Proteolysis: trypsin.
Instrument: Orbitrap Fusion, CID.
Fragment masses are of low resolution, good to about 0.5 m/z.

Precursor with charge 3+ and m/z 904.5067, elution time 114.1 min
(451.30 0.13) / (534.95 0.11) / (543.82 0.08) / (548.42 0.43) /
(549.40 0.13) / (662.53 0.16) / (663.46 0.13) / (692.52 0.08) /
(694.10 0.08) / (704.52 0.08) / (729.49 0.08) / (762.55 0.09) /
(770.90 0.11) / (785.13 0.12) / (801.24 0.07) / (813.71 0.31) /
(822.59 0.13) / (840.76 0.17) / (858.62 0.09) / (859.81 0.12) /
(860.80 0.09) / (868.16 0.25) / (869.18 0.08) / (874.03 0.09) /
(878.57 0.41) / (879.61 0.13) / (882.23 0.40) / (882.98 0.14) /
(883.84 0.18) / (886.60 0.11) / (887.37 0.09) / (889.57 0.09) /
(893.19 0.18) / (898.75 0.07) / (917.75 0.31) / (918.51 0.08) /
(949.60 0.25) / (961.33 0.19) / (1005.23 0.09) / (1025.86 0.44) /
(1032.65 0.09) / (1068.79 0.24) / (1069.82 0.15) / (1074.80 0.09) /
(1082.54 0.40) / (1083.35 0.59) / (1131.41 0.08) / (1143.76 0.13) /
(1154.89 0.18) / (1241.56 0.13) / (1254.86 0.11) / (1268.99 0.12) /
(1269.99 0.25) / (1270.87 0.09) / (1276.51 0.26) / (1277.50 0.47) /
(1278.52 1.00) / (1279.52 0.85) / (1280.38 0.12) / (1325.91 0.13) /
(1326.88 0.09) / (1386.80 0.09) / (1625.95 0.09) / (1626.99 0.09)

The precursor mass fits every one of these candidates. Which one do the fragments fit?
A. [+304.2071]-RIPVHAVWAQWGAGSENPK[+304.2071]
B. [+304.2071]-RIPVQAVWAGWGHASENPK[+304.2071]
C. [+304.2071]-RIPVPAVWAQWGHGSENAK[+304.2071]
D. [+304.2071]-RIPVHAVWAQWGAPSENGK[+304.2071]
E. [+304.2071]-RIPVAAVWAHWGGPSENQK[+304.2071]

Option B, [+304.2071]-RIPVQAVWAGWGHASENPK[+304.2071]. Matched b and y ions per candidate: 11 for A, 27 for B, 5 for C, 4 for D and 6 for E.

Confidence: 0.99
Peaks accounted for: y(1) = 451.30; b(7)^2 = 534.95; y(7)^2 = 543.82; y(2) = 548.42; y(2) isotope = 549.40; y(3) = 662.53; y(10)^2 = 694.10; y(11)^2 = 729.49; b(11)^2 = 785.13; b(12)^2 = 813.71; y(12)^2 = 822.59; y(5) = 878.57; y(5) isotope = 879.61; b(13)^2 = 882.23; b(14)^2 = 917.75; y(6) = 949.60; b(15)^2 = 961.33; b(16)^2 = 1025.86; b(7) = 1068.79; b(17)^2 = 1082.54; b(18)^2 = 1131.41; y(8) = 1143.76; b(8) = 1254.86; b(9) = 1325.91; b(9) isotope = 1326.88; y(10) = 1386.80; b(12) = 1625.95; b(12) isotope = 1626.99